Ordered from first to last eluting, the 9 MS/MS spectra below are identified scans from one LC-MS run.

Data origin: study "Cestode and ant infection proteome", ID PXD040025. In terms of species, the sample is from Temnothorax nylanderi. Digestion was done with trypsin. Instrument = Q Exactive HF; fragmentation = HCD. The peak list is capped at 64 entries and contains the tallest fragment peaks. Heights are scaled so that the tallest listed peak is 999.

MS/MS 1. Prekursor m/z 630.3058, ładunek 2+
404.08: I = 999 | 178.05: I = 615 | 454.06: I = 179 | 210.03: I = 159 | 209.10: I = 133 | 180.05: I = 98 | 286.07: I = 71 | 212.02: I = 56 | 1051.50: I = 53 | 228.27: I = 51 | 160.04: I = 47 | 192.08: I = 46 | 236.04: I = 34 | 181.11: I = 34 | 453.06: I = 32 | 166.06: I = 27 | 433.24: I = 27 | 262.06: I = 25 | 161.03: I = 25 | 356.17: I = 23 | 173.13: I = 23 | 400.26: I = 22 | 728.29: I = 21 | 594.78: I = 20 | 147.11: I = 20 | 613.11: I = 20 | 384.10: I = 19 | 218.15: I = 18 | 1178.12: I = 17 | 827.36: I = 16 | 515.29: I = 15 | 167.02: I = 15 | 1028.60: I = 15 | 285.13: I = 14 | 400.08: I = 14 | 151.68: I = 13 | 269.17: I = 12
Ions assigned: 147.11 is y1 +K | 218.15 is y2 +A | 433.24 is y4 +NT | 1051.50 is y9 | 594.78 is y10²⁺ +H | 209.10 is b2 +AH | 356.17 is b3 +F | 728.29 is b6 +DQE | 827.36 is b7 +V | 515.29 is y5-NH3 | 181.11 is a2
Interpretation: AHFDQEVNTAK
Probability correct: 90%
Error: +2.2 ppm | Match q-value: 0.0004 | Residues whose order the peaks leave open: D4-E6, N8-T9

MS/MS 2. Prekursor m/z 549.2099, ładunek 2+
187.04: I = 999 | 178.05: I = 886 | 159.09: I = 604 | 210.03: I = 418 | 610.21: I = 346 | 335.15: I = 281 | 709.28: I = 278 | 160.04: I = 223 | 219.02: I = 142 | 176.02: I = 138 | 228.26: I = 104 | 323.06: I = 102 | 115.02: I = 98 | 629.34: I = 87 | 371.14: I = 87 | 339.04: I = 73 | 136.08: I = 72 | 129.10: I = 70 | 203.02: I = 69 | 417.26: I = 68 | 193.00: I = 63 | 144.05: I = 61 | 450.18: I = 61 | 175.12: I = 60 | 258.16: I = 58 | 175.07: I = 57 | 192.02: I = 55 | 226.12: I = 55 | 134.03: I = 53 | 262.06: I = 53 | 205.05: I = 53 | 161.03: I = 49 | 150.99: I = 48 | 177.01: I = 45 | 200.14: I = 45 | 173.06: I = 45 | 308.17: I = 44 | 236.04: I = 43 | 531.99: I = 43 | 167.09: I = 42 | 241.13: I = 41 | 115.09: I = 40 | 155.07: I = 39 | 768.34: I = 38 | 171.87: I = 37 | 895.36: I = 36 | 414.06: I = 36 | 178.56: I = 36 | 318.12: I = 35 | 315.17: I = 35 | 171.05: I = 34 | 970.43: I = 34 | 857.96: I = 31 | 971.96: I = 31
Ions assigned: 175.12 is y1 +R | 335.15 is y2 +C[Carbamidomethyl] | 450.18 is y3 +D | 610.21 is y4 +C[Carbamidomethyl] | 709.28 is y5 +V | 895.36 is y6 +W | 318.12 is y2-NH3 | 371.14 is b3-H2O | 175.07 is a2 | 159.09 is imm. W
Interpretation: DSWVC[Carbamidomethyl]DC[Carbamidomethyl]R
Probability correct: 99%
Error: -1.2 ppm | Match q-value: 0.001 | Residues whose order the peaks leave open: D1-S2

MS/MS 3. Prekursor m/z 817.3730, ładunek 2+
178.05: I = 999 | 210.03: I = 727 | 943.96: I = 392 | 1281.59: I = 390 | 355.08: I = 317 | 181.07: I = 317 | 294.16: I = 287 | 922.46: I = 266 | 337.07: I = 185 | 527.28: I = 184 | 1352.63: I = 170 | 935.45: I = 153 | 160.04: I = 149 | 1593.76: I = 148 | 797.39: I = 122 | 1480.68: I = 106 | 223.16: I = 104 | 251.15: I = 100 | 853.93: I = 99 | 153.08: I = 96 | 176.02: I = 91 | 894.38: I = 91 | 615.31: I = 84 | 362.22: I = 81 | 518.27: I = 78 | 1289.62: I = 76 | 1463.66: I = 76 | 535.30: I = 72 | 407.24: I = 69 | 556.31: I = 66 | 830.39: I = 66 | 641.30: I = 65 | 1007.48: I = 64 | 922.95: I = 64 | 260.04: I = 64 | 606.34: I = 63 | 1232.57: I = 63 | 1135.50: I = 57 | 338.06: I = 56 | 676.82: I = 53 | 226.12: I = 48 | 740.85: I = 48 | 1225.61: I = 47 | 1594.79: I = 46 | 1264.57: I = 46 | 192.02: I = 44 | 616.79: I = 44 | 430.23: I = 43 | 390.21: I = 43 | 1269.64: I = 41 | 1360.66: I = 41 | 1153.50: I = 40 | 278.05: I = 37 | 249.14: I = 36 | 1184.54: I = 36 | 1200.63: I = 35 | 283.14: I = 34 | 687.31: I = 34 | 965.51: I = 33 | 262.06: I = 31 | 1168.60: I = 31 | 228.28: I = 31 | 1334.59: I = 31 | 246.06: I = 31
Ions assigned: 894.38 is y7 | 1007.48 is y8 +I | 1232.57 is y10 +PQ | 616.79 is y10²⁺ | 1289.62 is y11 +G | 830.39 is y7-CH4SO | 1225.61 is y11-CH4SO
Interpretation: TDQGPQIDQEM[Oxidation]LDK
Probability correct: 90%
Error: +0.8 ppm | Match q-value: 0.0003 | Residues whose order the peaks leave open: T1-Q3, P5-Q6, D8-K14

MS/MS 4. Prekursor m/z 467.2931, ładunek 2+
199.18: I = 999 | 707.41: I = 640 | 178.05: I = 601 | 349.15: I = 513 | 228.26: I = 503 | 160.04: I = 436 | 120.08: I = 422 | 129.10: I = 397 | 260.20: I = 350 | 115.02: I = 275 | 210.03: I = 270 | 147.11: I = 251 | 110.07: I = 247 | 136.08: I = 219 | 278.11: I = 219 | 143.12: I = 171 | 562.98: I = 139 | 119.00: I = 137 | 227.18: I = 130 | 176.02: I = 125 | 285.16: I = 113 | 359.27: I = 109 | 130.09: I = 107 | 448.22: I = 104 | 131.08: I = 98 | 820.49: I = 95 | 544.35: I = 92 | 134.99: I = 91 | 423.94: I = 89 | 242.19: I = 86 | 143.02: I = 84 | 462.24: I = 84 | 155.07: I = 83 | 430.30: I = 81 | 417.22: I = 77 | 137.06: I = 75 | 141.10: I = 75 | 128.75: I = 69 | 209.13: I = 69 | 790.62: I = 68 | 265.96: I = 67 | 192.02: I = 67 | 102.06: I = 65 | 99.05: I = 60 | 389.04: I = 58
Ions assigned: 147.11 is y1 +K | 260.20 is y2 +L | 359.27 is y3 +V | 430.30 is y4 +A | 544.35 is y5 +N | 707.41 is y6 +Y | 820.49 is y7 +I | 227.18 is b2 +LI | 129.10 is y1-H2O | 130.09 is y1-NH3 | 242.19 is y2-H2O | 199.18 is a2 | 285.16 is NAV internal | 349.15 is YNA internal | 448.22 is YNAV internal | 136.08 is imm. Y
Interpretation: LIYNAVLK
Probability correct: 99%
Error: +2.3 ppm | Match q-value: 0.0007 | Residues whose order the peaks leave open: none

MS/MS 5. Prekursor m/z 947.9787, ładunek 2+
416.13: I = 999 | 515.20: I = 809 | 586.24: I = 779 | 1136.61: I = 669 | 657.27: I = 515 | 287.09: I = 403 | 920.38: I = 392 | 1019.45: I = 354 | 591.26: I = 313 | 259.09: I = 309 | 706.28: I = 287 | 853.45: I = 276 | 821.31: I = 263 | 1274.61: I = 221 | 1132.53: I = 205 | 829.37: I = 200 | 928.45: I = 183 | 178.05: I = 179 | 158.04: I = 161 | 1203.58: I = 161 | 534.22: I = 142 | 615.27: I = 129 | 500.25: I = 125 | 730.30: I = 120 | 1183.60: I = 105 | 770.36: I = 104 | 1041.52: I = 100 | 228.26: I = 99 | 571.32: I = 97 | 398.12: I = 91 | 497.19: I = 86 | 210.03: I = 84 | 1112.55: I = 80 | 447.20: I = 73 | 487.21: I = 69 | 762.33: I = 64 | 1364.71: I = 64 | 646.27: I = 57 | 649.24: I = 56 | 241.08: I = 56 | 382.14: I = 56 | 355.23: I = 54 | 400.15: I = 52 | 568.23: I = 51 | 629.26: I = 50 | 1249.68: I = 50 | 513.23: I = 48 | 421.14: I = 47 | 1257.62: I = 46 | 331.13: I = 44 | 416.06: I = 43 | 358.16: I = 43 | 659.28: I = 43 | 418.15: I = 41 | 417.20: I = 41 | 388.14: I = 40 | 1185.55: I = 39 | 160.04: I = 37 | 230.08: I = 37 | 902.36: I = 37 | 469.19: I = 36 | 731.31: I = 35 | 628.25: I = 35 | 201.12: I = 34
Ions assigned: 571.32 is y5 | 853.45 is y8 +PAN | 1136.61 is y11 +PSV | 1249.68 is y12 +I | 1364.71 is y13 +D | 230.08 is b2 +DN | 331.13 is b3 +T | 418.15 is b4 +S | 646.27 is b6 +LD | 400.15 is b4-H2O | 513.23 is b5-H2O | 628.25 is b6-H2O
Interpretation: DNTSLDIPSVPANPPTTR
Probability correct: 90%
Error: -0.2 ppm | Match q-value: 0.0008 | Residues whose order the peaks leave open: D1-N2, P8-V10, P11-N13, P14-R18

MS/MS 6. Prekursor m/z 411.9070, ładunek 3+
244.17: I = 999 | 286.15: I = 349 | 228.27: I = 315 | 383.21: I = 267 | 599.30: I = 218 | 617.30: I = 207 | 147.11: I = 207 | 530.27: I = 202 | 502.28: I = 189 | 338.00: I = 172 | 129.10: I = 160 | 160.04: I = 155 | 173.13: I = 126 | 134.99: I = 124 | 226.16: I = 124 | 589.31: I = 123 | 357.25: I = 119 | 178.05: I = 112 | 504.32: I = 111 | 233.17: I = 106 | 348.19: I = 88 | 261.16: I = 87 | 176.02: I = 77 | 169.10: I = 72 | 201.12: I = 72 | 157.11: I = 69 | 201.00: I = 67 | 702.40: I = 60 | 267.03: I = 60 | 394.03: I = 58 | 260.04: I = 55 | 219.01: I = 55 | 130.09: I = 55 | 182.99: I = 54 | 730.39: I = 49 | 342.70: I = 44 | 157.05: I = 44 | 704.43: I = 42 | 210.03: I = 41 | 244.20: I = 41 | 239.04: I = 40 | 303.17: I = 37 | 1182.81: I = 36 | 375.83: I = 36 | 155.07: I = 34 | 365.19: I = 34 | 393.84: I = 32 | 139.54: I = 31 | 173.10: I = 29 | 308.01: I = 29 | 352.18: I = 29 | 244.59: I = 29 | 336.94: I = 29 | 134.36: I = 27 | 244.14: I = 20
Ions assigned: 147.11 is y1 +K | 244.17 is y2 +P | 357.25 is y3 +I | 504.32 is y4 +F | 704.43 is y6 +SL | 286.15 is b2 +RE | 383.21 is b3 +P | 530.27 is b4 +F | 617.30 is b5 +S | 730.39 is b6 +L | 129.10 is y1-H2O | 130.09 is y1-NH3 | 226.16 is y2-H2O | 599.30 is b5-H2O | 502.28 is a4 | 589.31 is a5 | 702.40 is a6 | 173.13 is SL-CO internal | 201.12 is SL internal | 233.17 is LF-CO internal | 261.16 is LF internal | 348.19 is FSL internal
Interpretation: REPFSLFIPK
Probability correct: 99%
Error: +6.0 ppm | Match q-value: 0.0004 | Residues whose order the peaks leave open: R1-E2

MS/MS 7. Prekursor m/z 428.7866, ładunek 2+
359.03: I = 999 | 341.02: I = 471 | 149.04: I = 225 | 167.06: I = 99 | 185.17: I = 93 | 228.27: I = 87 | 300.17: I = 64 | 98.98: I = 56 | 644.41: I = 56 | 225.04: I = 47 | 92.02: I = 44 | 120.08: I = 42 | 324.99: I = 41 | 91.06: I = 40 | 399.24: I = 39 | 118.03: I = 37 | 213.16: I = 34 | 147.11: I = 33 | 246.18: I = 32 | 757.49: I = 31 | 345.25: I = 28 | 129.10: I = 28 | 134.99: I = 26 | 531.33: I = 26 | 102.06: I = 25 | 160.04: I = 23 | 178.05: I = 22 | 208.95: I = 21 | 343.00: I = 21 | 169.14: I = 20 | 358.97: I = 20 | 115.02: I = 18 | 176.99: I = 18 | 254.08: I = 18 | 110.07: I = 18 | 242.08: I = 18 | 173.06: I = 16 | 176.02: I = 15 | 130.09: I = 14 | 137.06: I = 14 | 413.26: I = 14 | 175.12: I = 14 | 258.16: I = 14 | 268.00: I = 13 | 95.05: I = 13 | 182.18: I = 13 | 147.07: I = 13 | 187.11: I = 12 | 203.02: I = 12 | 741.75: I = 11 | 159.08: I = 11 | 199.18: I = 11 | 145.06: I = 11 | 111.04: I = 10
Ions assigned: 147.11 is y1 +K | 246.18 is y2 +V | 345.25 is y3 +V | 531.33 is y4 +W | 644.41 is y5 +L | 757.49 is y6 +L | 213.16 is b2 +VL | 129.10 is y1-H2O | 130.09 is y1-NH3 | 185.17 is a2
Interpretation: VLLWVVK
Probability correct: 90%
Error: +0.5 ppm | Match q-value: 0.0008 | Residues whose order the peaks leave open: none

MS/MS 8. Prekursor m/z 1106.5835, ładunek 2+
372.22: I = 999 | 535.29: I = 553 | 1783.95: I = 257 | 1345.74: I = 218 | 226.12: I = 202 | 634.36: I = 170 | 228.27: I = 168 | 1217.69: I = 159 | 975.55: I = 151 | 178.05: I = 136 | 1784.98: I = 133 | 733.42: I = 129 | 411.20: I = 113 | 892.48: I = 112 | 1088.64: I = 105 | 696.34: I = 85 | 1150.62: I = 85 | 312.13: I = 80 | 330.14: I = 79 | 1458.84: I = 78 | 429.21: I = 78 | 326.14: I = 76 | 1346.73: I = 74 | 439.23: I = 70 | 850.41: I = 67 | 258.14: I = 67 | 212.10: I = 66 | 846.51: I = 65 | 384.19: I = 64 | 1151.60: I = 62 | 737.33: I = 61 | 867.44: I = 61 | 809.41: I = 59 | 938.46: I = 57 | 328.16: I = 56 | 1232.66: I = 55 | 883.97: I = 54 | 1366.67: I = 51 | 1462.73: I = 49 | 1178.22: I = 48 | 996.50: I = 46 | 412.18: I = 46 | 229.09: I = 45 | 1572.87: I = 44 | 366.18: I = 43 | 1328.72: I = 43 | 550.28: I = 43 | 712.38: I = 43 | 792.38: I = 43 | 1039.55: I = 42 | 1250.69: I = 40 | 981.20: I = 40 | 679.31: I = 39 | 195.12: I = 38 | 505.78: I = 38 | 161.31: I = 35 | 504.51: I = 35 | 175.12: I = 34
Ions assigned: 372.22 is y3 +PQK | 535.29 is y4 +Y | 634.36 is y5 +V | 733.42 is y6 +V | 846.51 is y7 +L | 975.55 is y8 +E | 1088.64 is y9 +I | 1217.69 is y10 +E | 1345.74 is y11 +Q | 1458.84 is y12 +L | 1572.87 is y13 +N | 1783.95 is y15 +PN | 892.48 is y15²⁺ | 328.16 is b4 | 429.21 is b5 +T | 867.44 is b9 | 1366.67 is b13 | 258.14 is y2-NH3 | 1328.72 is y11-NH3 | 883.97 is y15-NH3²⁺ | 411.20 is b5-H2O | 412.18 is b5-NH3 | 737.33 is b8-NH3 | 850.41 is b9-NH3 | 1462.73 is b14-NH3 | 212.10 is PN internal | 226.12 is PQ internal | 229.09 is NN internal | 330.14 is GGNT internal | 439.23 is PNNL internal | 696.34 is PNNLQE internal
Interpretation: VGGNTPNNLQEIELVVYPQK
Probability correct: 99%
Error: -0.5 ppm | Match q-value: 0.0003 | Residues whose order the peaks leave open: V1-N4, P6-N7, P18-K20

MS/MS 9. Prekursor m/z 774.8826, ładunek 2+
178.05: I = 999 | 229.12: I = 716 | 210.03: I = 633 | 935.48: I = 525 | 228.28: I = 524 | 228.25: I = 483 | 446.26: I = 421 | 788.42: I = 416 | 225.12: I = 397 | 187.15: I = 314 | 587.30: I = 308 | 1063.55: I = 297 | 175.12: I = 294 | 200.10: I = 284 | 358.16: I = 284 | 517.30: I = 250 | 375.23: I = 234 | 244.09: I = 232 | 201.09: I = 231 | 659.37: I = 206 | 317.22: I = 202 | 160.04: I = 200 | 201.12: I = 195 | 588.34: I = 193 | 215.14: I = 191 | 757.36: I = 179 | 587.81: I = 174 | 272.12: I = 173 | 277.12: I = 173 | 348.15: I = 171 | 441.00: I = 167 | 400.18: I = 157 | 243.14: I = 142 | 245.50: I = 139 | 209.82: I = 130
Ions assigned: 317.22 is y3 +AVK | 446.26 is y4 +E | 517.30 is y5 +A | 588.34 is y6 +A | 659.37 is y7 +A | 788.42 is y8 +E | 935.48 is y9 +F | 1063.55 is y10 +Q | 243.14 is b2 +[Acetyl]-SL | 358.16 is b3 +D | 587.30 is y11-H2O²⁺ | 225.12 is b2-H2O | 215.14 is a2 | 272.12 is EAA internal
Interpretation: [Acetyl]-SLDQQFEAAAEAVK
Probability correct: 99%
Error: +2.5 ppm | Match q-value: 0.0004 | Residues whose order the peaks leave open: S1-L2, A12-K14